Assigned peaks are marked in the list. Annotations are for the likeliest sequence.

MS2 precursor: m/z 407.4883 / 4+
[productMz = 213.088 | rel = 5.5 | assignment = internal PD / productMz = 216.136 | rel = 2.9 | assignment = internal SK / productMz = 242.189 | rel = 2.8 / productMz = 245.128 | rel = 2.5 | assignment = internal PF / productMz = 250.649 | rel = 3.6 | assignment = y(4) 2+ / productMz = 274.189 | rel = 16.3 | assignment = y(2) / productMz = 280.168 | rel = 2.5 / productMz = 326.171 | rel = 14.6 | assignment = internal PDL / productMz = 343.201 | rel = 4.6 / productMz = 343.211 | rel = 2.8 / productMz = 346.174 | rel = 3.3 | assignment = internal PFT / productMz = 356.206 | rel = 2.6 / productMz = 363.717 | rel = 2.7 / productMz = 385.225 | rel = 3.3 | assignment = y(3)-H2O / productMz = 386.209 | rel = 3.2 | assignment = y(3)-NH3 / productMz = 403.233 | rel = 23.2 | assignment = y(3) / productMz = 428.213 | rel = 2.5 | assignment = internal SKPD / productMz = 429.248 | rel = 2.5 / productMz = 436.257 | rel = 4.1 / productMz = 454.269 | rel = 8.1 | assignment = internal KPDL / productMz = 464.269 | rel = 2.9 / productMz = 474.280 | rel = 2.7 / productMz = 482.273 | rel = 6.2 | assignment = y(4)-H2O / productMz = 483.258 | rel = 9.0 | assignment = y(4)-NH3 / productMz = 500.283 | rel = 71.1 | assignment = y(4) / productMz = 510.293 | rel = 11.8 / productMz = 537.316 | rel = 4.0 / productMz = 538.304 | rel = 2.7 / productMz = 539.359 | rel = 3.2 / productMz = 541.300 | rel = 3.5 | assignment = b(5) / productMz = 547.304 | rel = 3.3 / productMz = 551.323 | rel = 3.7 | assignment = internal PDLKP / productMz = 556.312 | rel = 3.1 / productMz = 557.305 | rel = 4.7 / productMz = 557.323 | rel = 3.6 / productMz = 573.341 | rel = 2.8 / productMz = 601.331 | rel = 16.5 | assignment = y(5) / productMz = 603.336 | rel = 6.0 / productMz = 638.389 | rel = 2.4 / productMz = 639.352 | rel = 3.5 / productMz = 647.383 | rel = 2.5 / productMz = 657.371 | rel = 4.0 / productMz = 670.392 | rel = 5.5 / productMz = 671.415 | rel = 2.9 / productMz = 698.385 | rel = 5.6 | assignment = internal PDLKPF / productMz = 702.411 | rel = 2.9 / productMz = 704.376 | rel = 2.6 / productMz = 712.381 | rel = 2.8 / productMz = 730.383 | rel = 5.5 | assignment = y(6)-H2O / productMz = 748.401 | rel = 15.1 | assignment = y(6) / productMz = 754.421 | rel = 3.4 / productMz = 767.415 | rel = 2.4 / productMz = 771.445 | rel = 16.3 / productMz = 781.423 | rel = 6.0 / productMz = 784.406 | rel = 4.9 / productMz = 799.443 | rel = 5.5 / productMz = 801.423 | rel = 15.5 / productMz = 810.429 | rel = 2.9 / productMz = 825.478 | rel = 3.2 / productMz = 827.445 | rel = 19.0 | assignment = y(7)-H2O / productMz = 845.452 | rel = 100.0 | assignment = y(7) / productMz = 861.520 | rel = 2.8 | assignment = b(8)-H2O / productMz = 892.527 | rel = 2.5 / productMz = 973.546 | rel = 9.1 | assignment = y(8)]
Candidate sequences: {"ISKPDLKPFTPEVR": 0.99}
PTMs: none | Formula: C75H123N19O21 | Bond coverage: 8 of 13 | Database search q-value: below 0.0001 | Protein: Microtubule-associated protein 1A (MAP1A, P78559) | Protein's organism: Homo sapiens | Measured neutral mass: 1625.924 Da | Order not shown by the fragments: I1-D5, V13-R14

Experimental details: Source organism: Homo sapiens. Recorded for this sample: material: cerebral cortex; clinical group: chronic traumatic encephalopathy; extract: sarkosyl-insoluble fraction. The protein sample was treated with trypsin for digestion. For these measurements the instrument was timsTOF Pro.